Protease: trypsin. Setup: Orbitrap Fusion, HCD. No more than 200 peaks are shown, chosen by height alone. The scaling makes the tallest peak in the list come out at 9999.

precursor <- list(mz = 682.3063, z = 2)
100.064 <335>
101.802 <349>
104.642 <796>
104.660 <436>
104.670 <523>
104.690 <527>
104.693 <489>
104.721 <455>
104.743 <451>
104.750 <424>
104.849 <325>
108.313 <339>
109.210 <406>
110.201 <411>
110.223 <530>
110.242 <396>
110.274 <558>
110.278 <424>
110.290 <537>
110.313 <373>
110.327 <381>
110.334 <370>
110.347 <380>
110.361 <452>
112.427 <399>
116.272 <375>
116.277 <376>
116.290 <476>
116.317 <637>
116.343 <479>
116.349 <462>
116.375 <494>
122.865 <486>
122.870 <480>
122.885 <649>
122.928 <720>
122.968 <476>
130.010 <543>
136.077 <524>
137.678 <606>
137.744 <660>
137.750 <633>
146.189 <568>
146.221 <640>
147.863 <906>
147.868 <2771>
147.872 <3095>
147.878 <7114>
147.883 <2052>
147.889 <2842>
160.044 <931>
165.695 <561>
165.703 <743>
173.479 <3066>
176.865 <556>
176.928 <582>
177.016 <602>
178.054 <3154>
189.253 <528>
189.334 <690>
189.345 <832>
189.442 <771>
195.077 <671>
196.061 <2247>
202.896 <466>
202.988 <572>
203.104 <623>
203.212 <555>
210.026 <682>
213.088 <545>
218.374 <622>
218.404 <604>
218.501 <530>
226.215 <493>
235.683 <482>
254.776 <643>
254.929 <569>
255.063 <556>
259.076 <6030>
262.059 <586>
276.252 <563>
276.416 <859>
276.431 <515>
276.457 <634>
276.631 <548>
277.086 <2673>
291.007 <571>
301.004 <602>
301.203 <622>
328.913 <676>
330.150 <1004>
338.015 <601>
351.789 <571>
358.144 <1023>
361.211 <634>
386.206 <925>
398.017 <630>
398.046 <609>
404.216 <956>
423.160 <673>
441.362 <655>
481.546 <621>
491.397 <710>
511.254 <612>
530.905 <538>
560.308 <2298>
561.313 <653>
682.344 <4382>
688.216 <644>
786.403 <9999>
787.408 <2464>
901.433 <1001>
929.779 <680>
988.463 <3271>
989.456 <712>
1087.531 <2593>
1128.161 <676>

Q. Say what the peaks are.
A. y3 +QEK at 404.216, y5 +GV at 560.308, y7 +PE at 786.403, y8 +D at 901.433, y9 +S at 988.463, y10 +V at 1087.531, b2 +EM[+15.9949] at 277.086, y3-H2O at 386.206, b2-CH4SO at 213.088, b2-H2O at 259.076, b3-H2O at 358.144, int. PEGVQ at 511.254, y5 isotope at 561.313, y7 isotope at 787.408

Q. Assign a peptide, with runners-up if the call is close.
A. EM[+15.9949]VSDPEGVQEK (99%)

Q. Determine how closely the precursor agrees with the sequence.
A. theoretical_mz=682.3059; error=+0.5 ppm.